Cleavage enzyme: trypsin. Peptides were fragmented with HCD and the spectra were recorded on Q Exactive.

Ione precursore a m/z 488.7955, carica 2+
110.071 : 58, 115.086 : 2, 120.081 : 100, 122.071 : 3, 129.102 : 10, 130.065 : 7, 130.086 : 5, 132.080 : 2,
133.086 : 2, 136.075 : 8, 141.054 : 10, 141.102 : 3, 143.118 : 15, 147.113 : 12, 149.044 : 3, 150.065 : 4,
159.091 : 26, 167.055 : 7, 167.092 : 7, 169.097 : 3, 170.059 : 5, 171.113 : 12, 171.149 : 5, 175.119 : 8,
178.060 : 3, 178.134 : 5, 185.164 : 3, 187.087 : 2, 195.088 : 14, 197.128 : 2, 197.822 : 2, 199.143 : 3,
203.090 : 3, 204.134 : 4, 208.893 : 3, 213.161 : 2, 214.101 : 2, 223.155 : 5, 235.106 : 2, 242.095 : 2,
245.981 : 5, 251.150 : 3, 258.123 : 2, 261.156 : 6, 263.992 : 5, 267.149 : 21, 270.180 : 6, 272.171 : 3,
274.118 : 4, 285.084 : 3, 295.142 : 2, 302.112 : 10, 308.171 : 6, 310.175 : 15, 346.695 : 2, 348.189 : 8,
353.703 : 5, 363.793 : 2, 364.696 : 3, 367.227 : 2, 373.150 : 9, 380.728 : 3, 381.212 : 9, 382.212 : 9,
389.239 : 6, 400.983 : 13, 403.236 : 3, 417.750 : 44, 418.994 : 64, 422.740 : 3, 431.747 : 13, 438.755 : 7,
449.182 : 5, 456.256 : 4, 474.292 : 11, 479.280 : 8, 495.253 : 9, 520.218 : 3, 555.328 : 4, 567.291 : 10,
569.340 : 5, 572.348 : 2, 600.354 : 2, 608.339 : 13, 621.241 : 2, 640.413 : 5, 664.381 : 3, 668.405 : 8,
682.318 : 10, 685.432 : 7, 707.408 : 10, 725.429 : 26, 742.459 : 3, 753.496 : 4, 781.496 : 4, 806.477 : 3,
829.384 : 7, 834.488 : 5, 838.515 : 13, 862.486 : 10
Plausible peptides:
  GLVVLFSGGK (99%)
Mods: none; Intensity explained: 25%; Backbone bonds with an ion: 8 of 9
Fragment annotation:
- 120.081: immonium F
- 143.118: a2
- 608.339: y6
- 147.113: y1
- 171.113: b2
- 129.102: y1-H2O
- 707.408: y7
- 495.253: y5
- 348.189: y4
- 270.180: b3
- 261.156: y3
- 130.086: y1-NH3
- 204.134: y2
- 806.477: y8